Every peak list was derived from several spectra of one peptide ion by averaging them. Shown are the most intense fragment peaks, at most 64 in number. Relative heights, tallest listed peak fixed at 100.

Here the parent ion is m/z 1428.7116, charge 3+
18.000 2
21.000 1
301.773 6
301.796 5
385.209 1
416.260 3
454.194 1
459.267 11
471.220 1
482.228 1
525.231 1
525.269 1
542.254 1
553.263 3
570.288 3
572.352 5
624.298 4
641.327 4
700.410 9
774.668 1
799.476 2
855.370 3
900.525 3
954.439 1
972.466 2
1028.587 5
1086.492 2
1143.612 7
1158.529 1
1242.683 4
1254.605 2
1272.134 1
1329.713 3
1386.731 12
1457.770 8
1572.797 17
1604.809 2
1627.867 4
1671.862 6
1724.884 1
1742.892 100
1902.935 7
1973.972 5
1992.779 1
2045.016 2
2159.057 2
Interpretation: LADTTPTTVN(+0.98)GGTVHFKGEVVNAAC(+57.02)AVDAGSVDQTVQLGQVR, 0.85
Mods: deamidation on N10 and carbamidomethylation on C25
Calculated monoisotopic mass: 4283.1128 Da
Matched intensity: 78%
Bonds covered: 19 of 41
Peak assignments: int GEVV (385.209), y4 (459.267), y5 (572.352), y6 (700.410), y7 (799.476), y8 (900.525), y9 (1028.587), y10 (1143.612), y11 (1242.683), y25^2 (1272.134), y12 (1329.713), y13 (1386.731), y14 (1457.770), y15 (1572.797), y16 (1671.862), y17 (1742.892), y18 (1902.935), y19 (1973.972), y20 (2045.016), y21 (2159.057)

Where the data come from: The biological source of the sample is Escherichia coli. Fragmentation used: HCD.